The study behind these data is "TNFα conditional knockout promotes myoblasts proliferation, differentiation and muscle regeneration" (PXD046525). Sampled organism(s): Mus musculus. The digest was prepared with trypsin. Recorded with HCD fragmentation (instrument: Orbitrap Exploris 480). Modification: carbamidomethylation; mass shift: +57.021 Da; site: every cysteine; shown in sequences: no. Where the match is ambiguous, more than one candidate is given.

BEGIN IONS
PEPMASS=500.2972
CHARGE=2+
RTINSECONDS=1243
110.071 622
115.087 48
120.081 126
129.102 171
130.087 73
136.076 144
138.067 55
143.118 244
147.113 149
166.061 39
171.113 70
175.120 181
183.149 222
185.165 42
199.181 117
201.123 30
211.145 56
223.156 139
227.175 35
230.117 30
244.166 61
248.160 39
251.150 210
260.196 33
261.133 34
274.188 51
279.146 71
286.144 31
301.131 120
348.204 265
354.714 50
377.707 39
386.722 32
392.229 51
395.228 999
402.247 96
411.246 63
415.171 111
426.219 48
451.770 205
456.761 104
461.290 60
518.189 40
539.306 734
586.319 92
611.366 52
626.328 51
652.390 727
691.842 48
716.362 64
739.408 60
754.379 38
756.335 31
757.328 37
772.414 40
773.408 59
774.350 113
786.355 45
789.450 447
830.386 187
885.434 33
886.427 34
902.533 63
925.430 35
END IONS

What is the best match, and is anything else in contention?
PLHIHQVR
Chance of being right: 0.99

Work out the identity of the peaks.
{"110.071": "imm. H", "175.120": "y1", "183.149": "a2", "211.145": "b2", "223.156": "internal LH-CO", "251.150": "internal LH", "274.188": "y2", "348.204": "b3", "395.228": "y6++", "402.247": "y3", "451.770": "y7++", "461.290": "b4", "539.306": "y4", "652.390": "y5", "789.450": "y6", "902.533": "y7"}

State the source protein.
Acyl-coenzyme A thioesterase 9, mitochondrial (Acot9, Q9R0X4), residues 33 to 40.